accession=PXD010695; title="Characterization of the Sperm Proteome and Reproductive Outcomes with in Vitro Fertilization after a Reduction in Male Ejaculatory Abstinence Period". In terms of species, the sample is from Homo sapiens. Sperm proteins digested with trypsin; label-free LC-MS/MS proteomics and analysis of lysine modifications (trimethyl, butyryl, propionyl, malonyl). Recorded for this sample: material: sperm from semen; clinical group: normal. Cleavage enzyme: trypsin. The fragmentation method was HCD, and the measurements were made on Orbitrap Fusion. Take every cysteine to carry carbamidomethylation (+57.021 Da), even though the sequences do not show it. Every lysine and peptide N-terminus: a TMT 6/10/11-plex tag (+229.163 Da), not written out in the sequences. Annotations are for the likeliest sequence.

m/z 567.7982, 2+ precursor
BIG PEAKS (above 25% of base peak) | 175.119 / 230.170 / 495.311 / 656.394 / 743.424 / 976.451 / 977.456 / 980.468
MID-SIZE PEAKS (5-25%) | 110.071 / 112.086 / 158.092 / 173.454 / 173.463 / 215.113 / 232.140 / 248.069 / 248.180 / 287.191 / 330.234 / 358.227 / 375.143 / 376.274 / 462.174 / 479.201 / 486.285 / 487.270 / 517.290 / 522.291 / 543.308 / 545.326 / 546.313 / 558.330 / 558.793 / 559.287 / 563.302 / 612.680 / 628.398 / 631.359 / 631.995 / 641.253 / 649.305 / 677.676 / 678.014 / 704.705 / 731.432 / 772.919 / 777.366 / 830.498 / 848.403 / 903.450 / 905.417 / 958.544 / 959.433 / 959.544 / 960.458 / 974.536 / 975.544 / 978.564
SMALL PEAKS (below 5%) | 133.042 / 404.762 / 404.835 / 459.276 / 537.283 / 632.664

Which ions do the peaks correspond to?
y1+ at 175.12, y2+ at 232.14, y4+ at 479.20, y6+ at 649.31, y7+ at 777.37, y8+ at 848.40, b1+ at 287.19, b2+ at 358.23, b3+ at 486.29, b4+ at 543.31, b5+ at 656.39, b6+ at 743.42, b7+ at 903.45, y1-NH3+ at 158.09, y2-NH3+ at 215.11, y3-NH3+ at 375.14, y4-NH3+ at 462.17, a2+ at 330.23, a5+ at 628.40, p-H2O++ at 558.79, p-NH3++ at 559.29, R-NH3 immonium at 112.09, C(cam) immonium at 133.04, intact tag at 230.17

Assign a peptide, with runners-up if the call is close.
GAQGISCGR
Posterior probability: 99%

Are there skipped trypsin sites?
No site was missed.

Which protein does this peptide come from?
Enhancer of mRNA-decapping protein 3 (EDC3, Q96F86), residues 347 to 355.

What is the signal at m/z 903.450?
Peak at m/z 903.450, assigned b7+: the first 7 residues (GAQGISC), charge 1+.

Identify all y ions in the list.
y1, y2, y4, y6, y7 and y8.